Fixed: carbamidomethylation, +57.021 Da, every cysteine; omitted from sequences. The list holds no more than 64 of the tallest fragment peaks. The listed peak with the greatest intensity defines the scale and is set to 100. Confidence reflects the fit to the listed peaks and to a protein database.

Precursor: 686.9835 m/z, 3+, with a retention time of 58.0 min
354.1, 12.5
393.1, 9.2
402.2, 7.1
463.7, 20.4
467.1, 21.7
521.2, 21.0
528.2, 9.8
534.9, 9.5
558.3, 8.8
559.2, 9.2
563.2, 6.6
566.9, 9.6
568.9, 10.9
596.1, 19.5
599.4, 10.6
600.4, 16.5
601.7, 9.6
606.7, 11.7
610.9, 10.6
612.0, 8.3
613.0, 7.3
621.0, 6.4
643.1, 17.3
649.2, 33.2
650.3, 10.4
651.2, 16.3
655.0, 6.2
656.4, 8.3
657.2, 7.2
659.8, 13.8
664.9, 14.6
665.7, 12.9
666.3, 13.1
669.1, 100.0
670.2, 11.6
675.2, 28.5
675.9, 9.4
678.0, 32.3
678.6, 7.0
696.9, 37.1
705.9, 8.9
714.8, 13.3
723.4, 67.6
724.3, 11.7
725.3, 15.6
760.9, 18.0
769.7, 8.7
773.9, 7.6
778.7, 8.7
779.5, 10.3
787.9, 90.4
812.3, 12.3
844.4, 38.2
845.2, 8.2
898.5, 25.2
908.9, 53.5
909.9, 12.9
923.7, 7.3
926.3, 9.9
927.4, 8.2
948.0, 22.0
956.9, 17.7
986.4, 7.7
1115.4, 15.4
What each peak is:
ion	m/z
y3	393.1
y4	521.2
y6	649.2
y7	812.3
y8	926.3
y8^2	463.7
y9^2	528.2
y10^2	601.7
y12^2	723.4
y13^2	787.9
y14^2	844.4
y15^2	908.9
b11^2	705.9
b13^2	769.7
b8-18	986.4
b11-18^2	696.9
b13-18^2	760.9
b15-18^2	898.5
y6 13C	650.3
Top candidate: EIELEDKFENM(diox)GAQM(ox)VK, 90%
Formula: C86H139N21O33S2 | Precursor mass error: +0.1 ppm | Explained intensity: 43% | Cleavages seen: 11 of 16 | Protein match: Chaperonin GroEL (groEL, P0A6F7) | Taxon: Escherichia coli | Residues the ladder does not order: E1-I2, D6-K7, G12-A13, M15-K17

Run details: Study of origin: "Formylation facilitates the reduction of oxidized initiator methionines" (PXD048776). Species: Escherichia coli. Experimental condition: method: C18 nanoLC, Orbitrap Fusion Lumos, positive mode, DDA CID. Proteins were subjected to digestion with trypsin. Precursors were fragmented using CID. Fragments were measured at unit resolution, so match them within 0.5 m/z.